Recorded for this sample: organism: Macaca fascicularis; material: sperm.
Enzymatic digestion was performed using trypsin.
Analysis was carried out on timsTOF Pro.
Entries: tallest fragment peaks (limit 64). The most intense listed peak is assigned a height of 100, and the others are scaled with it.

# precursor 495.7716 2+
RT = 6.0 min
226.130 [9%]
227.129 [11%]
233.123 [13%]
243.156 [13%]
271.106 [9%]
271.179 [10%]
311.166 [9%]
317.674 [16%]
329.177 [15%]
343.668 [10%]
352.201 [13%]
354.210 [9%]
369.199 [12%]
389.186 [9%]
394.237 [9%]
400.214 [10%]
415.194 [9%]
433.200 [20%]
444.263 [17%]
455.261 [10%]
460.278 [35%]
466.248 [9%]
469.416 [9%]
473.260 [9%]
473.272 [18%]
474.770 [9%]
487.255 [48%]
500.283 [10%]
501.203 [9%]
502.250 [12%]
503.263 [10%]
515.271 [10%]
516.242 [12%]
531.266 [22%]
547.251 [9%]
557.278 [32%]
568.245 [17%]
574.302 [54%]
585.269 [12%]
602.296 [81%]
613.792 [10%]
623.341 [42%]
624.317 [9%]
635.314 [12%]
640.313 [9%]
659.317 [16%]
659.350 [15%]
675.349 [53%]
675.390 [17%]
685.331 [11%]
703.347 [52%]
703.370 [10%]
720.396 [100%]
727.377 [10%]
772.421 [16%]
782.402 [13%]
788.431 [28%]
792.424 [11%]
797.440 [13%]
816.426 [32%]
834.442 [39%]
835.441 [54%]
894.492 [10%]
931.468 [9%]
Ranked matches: {"RNPYATLR": "firm, 99%"}
Modifications: none
Chemical formula: C43H71N15O12
Calculated mass: 989.5407 Da
Explained intensity: 54%
Cleavages seen: 7 of 7
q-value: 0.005
Order taken from the database: none
Assignments: 460.278 [y4], 623.341 [y5], 720.396 [y6], 834.442 [y7], 531.266 [b4], 602.296 [b5], 703.347 [b6], 816.426 [b7], 271.179 [y2-NH3], 703.370 [y6-NH3], 585.269 [b5-NH3], 685.331 [b6-H2O], 343.668 [b6-NH3++], 400.214 [b7-NH3++], 243.156 [a2], 574.302 [a5], 675.349 [a6], 788.431 [a7], 487.255 [p-NH3++], 433.200 [PYAT internal]